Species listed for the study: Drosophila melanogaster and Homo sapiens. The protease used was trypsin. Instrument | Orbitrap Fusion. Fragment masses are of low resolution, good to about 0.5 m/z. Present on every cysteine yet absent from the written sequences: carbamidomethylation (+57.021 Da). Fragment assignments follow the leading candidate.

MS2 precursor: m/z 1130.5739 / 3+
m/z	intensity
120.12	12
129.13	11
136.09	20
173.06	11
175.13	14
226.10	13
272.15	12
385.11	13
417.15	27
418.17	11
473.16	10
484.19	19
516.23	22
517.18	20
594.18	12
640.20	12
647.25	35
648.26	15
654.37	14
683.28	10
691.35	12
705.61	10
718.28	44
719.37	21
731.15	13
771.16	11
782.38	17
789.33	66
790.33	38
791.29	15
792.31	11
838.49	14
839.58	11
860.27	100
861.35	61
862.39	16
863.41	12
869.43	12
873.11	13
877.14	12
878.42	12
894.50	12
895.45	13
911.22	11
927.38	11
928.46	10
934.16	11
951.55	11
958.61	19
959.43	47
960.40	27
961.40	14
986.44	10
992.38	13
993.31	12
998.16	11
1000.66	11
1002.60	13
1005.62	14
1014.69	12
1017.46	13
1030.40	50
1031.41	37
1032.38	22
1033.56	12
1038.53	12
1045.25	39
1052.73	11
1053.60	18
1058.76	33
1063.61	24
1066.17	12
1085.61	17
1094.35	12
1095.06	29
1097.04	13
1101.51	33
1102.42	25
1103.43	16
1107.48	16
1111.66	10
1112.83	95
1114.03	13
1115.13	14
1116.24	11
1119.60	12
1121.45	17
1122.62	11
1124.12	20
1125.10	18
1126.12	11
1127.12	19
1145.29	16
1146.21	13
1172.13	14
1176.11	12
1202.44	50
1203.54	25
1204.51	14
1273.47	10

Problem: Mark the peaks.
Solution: 175.13 = y1 +R; 417.15 = y3 +NQ; 516.23 = y4 +V; 647.25 = y5 +M; 718.28 = y6 +A; 789.33 = y7 +A; 860.27 = y8 +A; 959.43 = y9 +V; 1030.40 = y10 +A; 1101.51 = y11 +A; 1202.44 = y12 +T; 1273.47 = y13 +A; 1017.46 = b9; 951.55 = b16^2+; 1058.76 = b18^2+ +TN; 1085.61 = b19-18^2+; 136.09 = Y immonium; 418.17 = y3 isotope; 648.26 = y5 isotope; 719.37 = y6 isotope; 790.33 = y7 isotope; 861.35 = y8 isotope; 960.40 = y9 isotope; 1031.41 = y10 isotope; 1102.42 = y11 isotope; 1203.54 = y12 isotope

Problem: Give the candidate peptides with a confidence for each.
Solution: ILM[Oxidation]PHPQALQYTSEYLTNATAAVAAAMVNQR [0.98]

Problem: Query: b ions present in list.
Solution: b9, b16 and b18.

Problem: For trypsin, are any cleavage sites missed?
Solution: No.